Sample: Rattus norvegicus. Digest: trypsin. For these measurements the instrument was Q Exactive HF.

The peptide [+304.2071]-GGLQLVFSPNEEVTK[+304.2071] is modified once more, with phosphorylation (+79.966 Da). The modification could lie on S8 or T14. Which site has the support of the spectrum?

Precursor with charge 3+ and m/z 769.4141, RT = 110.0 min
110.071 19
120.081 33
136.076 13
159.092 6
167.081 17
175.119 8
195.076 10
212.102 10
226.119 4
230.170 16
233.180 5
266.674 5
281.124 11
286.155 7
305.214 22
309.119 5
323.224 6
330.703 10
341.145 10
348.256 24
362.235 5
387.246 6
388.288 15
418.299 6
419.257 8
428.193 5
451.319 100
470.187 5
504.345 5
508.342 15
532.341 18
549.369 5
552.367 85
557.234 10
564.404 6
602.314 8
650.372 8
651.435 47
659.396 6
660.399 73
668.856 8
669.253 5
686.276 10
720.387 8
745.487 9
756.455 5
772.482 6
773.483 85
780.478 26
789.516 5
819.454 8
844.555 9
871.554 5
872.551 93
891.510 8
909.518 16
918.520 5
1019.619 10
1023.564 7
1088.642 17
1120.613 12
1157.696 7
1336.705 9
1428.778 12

The signal assigned to y2 at 552.367, y3 at 651.435 and y4 at 780.478 is compatible with S8 and not with T14. Result: site S8, [+304.2071]-GGLQLVFS[+79.9663]PNEEVTK[+304.2071].

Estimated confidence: 99%
Ion assignments:
y1: 451.319
b6: 872.551
y2: 552.367
b5: 773.483
b4: 660.399
y3: 651.435
imm F: 120.081
y4: 780.478
tag ion: 305.214
b3: 532.341
b8-H3PO4: 1088.642
y5: 909.518
y7: 1120.613
b11-H3PO4: 1428.778
internal PN: 212.102
internal PNE: 341.145
b7: 1019.619
a6: 844.555
y9-H3PO4: 1336.705
a5: 745.487
y5-H2O: 891.510
y9-H3PO4^2: 668.856
b2: 419.257
y6: 1023.564
internal PNEE: 470.187
a3: 504.345
b1: 362.235
b5-NH3: 756.455